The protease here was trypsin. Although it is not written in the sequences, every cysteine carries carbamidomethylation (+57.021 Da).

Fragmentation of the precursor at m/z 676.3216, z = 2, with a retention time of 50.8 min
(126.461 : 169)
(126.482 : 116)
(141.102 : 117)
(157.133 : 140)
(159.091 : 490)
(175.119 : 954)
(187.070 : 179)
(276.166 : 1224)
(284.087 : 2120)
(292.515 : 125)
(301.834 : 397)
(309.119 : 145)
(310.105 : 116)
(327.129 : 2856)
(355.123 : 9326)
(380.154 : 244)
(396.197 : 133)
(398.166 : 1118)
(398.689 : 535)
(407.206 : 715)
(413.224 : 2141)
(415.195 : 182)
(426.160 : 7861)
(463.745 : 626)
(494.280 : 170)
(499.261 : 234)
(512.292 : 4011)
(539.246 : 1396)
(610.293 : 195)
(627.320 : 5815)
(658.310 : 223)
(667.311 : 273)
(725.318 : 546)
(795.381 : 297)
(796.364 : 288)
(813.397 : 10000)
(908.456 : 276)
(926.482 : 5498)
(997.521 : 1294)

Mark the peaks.
175.119 y1, 276.166 y2, 413.224 y3, 512.292 y4, 627.320 y5, 813.397 y6, 407.206 y6(2+), 926.482 y7, 463.745 y7(2+), 997.521 y8, 499.261 y8(2+), 284.087 b3, 355.123 b4, 426.160 b5, 539.246 b6, 725.318 b7, 396.197 y3-NH3, 494.280 y4-H2O, 610.293 y5-NH3, 795.381 y6-H2O, 796.364 y6-NH3, 398.689 y6-NH3(2+), 327.129 a4, 398.166 a5, 667.311 parent-H2O(2+), 187.070 int. DA, 415.195 int. LWD, 159.091 imm. W

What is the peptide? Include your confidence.
[-17.0265]-QGDAALWDVHTR
How sure: 99%

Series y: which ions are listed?
y1, y2, y3, y4, y5, y6, y7 and y8.

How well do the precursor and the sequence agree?
The calculated m/z comes out at 676.3231, for an error of -2.2 ppm.